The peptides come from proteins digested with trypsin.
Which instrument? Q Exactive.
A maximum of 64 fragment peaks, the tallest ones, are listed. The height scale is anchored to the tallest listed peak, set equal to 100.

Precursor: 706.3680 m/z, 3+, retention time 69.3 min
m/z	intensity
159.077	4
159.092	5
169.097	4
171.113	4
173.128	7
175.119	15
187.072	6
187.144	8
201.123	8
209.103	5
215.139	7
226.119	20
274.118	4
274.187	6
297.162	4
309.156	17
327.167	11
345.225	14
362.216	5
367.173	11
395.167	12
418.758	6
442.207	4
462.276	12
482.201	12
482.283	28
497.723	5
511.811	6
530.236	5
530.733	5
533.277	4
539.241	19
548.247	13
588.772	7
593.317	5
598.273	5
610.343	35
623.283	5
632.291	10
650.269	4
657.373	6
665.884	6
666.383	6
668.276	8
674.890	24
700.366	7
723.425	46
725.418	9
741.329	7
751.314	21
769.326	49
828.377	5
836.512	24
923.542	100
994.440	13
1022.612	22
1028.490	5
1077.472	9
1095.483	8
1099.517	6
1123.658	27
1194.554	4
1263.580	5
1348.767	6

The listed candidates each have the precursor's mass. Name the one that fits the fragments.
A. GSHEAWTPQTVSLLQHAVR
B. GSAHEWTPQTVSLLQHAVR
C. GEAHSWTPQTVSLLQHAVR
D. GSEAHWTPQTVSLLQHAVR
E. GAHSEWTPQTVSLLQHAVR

The answer is C.

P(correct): 0.99
Assigned peaks:
  159.08 a2+
  159.09 imm W
  171.11 int AV
  173.13 int TV-CO
  175.12 y1+
  187.07 b2+
  201.12 int TV
  209.10 int AH
  226.12 int PQ
  274.12 int SW
  274.19 y2+
  297.16 y5-NH3++
  309.16 int TPQ-H2O
  327.17 int TPQ
  345.23 y3+
  362.22 y6++
  367.17 a4+
  395.17 b4+
  418.76 y7++
  462.28 y8++
  482.20 b5+
  482.28 y4+
  497.72 b9++
  511.81 y9++
  539.24 b10-H2O++
  548.25 b10++
  588.77 b11-H2O++
  593.32 y5-NH3+
  610.34 y5+
  632.29 b12-H2O++
  650.27 b6-H2O+
  665.88 y12-H2O++
  666.38 y12-NH3++
  668.28 b6+
  674.89 y12++
  700.37 p-H2O+++
  723.43 y6+
  725.42 y13++
  741.33 a7+
  751.31 b7-H2O+
  769.33 b7+
  836.51 y7+
  923.54 y8+
  994.44 b9+
  1022.61 y9+
  1077.47 b10-H2O+
  1095.48 b10+
  1123.66 y10+
  1194.55 b11+
  1263.58 b12-H2O+
  1348.77 y12+